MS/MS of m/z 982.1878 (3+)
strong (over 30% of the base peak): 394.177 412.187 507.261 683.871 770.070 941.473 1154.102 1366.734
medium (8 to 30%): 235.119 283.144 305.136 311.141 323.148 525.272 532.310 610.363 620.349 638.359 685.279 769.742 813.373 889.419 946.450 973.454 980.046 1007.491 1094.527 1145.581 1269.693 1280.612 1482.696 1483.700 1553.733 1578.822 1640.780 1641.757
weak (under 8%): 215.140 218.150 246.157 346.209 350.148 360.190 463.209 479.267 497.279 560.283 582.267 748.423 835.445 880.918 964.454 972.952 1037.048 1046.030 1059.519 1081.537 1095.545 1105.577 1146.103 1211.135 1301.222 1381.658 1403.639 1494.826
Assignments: {"y2+ +AK": 218.150, "y3+ +Q": 346.209, "y5+ +SV": 532.310, "y12+": 1269.693, "y13+ +P": 1366.734, "y13++": 683.871, "y14+ +K": 1494.826, "y19++": 1037.048, "y20++ +H": 1105.577, "y21++ +P": 1154.102, "b2+ +FY": 311.141, "b3+ +T": 412.187, "b4+ +L": 525.272, "b5+ +I": 638.359, "b13+": 1578.822, "y21-NH3++": 1145.581, "b3-H2O+": 394.177, "b4-H2O+": 507.261, "b5-H2O+": 620.349, "a2+": 283.144, "a4+": 497.279, "a5+": 610.363, "internal TL": 215.140, "internal PH": 235.119, "internal PHD": 350.148, "internal PHDFGM": 685.279}
Assignment: FYTLIPHDFGMKKPPLLNNADSVQAK
Confidence in the match: confident, 99%
Other candidates: n/a
Formula: C136H210N34O37S
Calculated monoisotopic mass: 2943.5317 Da
Mass error: +3.4 ppm
Share of listed intensity explained: 59%
Backbone bonds with an ion: 12 of 25
Protein's organism: Homo sapiens
Observed mass: 2943.542 Da
Stretches of unproven order: F1-Y2, D8-K12, P15-D21, S22-V23, A25-K26

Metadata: The specimen is from Homo sapiens. Conditions of this sample: treatment: SP1 motif DNA; method: label-free; reduction/alkylation: TCEP and MMTS. Protease: trypsin. Fragmentation type: HCD.